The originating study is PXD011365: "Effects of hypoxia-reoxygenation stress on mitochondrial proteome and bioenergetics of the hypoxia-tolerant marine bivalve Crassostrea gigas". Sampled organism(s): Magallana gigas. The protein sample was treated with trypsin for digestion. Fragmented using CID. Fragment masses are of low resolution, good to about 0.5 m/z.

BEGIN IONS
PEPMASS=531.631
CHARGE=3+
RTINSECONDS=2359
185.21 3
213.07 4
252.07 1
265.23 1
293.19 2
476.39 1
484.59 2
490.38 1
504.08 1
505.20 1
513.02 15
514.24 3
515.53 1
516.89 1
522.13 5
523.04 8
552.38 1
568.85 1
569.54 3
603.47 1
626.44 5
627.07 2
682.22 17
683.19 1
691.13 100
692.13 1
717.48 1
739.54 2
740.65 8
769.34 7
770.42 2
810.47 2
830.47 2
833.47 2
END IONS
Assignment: LVENIGNHLINTQK, 0.90
Modified residues: none | Theoretical neutral mass: 1591.8682 Da | Matched intensity: 66% | Bonds covered: 2 of 13 | Measured neutral mass: 1591.871 Da
Matched peaks: 513.02: y9(2+); 691.13: y12(2+); 213.07: b2; 682.22: y12-H2O(2+); 185.21: a2